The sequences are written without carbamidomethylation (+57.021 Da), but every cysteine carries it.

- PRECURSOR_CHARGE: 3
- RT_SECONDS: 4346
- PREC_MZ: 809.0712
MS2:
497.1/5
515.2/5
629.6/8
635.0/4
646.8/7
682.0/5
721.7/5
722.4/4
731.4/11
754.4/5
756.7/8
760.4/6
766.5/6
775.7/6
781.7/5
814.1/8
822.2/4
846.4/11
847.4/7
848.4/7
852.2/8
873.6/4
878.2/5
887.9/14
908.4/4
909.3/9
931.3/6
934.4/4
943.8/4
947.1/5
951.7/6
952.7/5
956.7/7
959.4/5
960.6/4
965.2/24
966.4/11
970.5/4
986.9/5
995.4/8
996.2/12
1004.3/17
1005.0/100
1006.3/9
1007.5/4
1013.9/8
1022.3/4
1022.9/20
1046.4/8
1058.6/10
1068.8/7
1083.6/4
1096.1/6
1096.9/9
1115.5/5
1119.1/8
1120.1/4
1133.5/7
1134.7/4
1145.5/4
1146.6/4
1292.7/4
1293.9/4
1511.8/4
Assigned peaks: 497.1 (y4), 515.2 (b5), 646.8 (y11++), 731.4 (b7), 846.4 (b8), 847.4 (b8 iso1), 852.2 (b16++), 959.4 (b9), 960.6 (b9 iso1), 965.2 (b18++), 995.4 (y18-H2O++), 1004.3 (y18++), 1013.9 (b19-H2O++ or b19-NH3++), 1022.9 (b19++), 1046.4 (b10), 1096.1 (b20++), 1115.5 (b11-H2O), 1119.1 (y20++), 1133.5 (b11), 1292.7 (y11)
First choice: TSTKPSEDLSSPTKKDLIDFSE
Posterior probability: 99%
Also possible: none
PTMs: none; Theoretical neutral mass: 2424.1908 Da; Explained intensity: 33%; Backbone bonds with an ion: 12 of 21; Protein: HMG box-containing protein C28F2.11 (SPBC28F2.11, Q9USU7); Position in protein: 205-226; Taxon: Schizosaccharomyces pombe; Precursor neutral mass: 2424.192 Da; Residues whose order the peaks leave open: T1-S2, T3-K4, S6-E7, P12-D16, S21-E22

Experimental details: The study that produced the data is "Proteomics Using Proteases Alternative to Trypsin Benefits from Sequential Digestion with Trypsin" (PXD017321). The sample material stems from Schizosaccharomyces pombe OY26. Conditions of this sample: strain: oy26; material: whole cell lysate; extract: in-gel digest with GluC. The sample was digested using Glu-C. Acquisition details: instrument LTQ Orbitrap Elite, fragmentation CID. Fragment tolerance: 0.5 m/z.